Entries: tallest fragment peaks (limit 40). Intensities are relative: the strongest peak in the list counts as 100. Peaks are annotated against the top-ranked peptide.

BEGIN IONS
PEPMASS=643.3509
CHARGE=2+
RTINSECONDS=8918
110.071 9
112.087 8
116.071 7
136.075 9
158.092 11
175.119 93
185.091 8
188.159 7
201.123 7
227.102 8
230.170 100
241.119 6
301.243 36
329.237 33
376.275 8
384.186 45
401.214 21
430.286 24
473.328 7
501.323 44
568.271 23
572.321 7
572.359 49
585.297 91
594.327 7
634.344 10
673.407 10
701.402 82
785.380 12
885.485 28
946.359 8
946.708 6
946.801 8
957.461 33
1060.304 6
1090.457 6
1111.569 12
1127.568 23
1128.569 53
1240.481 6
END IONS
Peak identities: 175.119 (y1) | 401.214 (y3) | 585.297 (y5) | 785.380 (y7) | 957.461 (y9) | 329.237 (b1) | 430.286 (b2) | 501.323 (b3) | 572.359 (b4) | 701.402 (b5) | 885.485 (b7) | 158.092 (y1-NH3) | 384.186 (y3-NH3) | 568.271 (y5-NH3) | 301.243 (a1) | 473.328 (a3) | 673.407 (a5) | 634.344 (precursor-H2O++) | 185.091 (PS internal) | 227.102 (Q[Deamidated]P internal) | 112.087 (immonium R-NH3) | 230.170 (intact tag)
Best match: [TMT6plex]-VTAAQ[Deamidated]PSPER
Estimated probability: 0.99
Modified residues: a TMT 6/10/11-plex tag on the N-terminus and deamidation on Q5
Monoisotopic mass: 1284.6877 Da
Precursor mass error: -0.3 ppm
Explained intensity: 80%
Species: Chlamydomonas reinhardtii
Precursor neutral mass: 1284.687 Da

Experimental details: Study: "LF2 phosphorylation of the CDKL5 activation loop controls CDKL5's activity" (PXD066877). The sample under study is from Chlamydomonas reinhardtii. The study asks how the kinase CDKL5 (LF5) is activated by LF2 and how its loss changes cilia in Chlamydomonas. Purified flagella from wild type and lf5 mutant cells, along with CDKL5 mutant and rescued strains, were compared by TMT-labelled proteomics and phosphoproteomics. Each run holds a TMT mix of several strains. Flagella proteins separated by SDS-PAGE, in-gel trypsin digestion, TMT 6-plex labelling, high-pH reversed-phase fractionation (8 fractions) or Fe-NTA phosphopeptide enrichment; nanoLC C18 on Q Exactive Plus or Orbitrap Fusion. Experimental condition: method: TMT 6-plex, Q Exactive Plus. Digestion: trypsin. These are HCD spectra.